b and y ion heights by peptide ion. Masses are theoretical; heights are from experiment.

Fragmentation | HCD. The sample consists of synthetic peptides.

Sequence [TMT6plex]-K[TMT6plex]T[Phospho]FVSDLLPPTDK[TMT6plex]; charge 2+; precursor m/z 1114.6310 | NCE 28
376.276, 50.0 <y1+>
491.303, 5.0 <y2+>
587.428, 10.0 <b1+>
689.403, 9.0 <y4+>
721.907, 3.0 <b8++>
768.442, 4.0 <b2+>
786.456, 100.0 <y5+>
899.540, 6.0 <y6+>
926.997, 2.0 <b12++>
1012.624, 15.0 <y7+>
1014.579, 9.0 <b4+>
1214.683, 7.0 <y9+>
1216.638, 13.0 <b6+>
1313.751, 3.0 <y10+>
1329.722, 4.0 <b7+>
1442.806, 29.0 <b8+>
1460.820, 5.0 <y11+>
1852.986, 4.0 <b12+>

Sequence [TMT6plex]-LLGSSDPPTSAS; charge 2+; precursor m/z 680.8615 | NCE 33
177.087, 2.0 <y2+>
264.119, 1.0 <y3+>
343.254, 5.0 <b1+>
456.338, 5.0 <b2+>
462.219, 3.0 <y5+>
513.360, 2.0 <b3+>
559.272, 19.0 <y6+>
600.392, 4.0 <b4+>
687.424, 5.0 <b5+>
802.451, 100.0 <b6+>
899.504, 9.0 <b7+>
1097.604, 2.0 <b9+>

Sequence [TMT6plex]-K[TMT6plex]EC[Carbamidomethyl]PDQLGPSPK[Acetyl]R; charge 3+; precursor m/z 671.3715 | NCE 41
175.119, 41.0 <y1+>
294.218, 4.0 <b1++>
358.739, 15.0 <b2++>
438.754, 21.0 <b3++>
442.277, 16.0 <y3+>
487.281, 3.0 <b4++>
529.309, 9.0 <y4+>
544.794, 100.0 <b5++>
587.428, 5.0 <b1+>
608.823, 30.0 <b6++>
626.362, 16.0 <y5+>
665.365, 10.0 <b7++>
683.383, 33.0 <y6+>
693.876, 11.0 <b8++>
716.471, 6.0 <b2+>
796.468, 13.0 <y7+>
876.501, 4.0 <b3+>
924.526, 20.0 <y8+>
1088.581, 5.0 <b5+>
1136.606, 9.0 <y10+>

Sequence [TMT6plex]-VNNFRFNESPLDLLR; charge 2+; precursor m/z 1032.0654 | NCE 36
175.119, 59.0 <y1+>
288.203, 7.0 <y2+>
329.239, 14.0 <b1+>
401.287, 100.0 <y3+>
443.282, 7.0 <b2+>
516.314, 4.0 <y4+>
557.324, 10.0 <b3+>
561.306, 1.0 <b7++>
625.828, 6.0 <b8++>
669.344, 4.0 <b9++>
704.393, 6.0 <b4+>
717.870, 2.0 <b10++>
726.451, 8.0 <y6+>
753.907, 3.0 <y12++>
774.412, 4.0 <b11++>
810.928, 3.0 <y13++>
813.483, 20.0 <y7+>
831.925, 63.0 <b12++>
860.494, 5.0 <b5+>
867.950, 1.0 <y14++>
888.468, 12.0 <b13++>
945.010, 10.0 <b14++>
1007.562, 1.0 <b6+>
1056.568, 3.0 <y9+>
1121.605, 2.0 <b7+>
1203.637, 6.0 <y10+>
1250.648, 7.0 <b8+>
1337.680, 2.0 <b9+>
1662.844, 6.0 <b12+>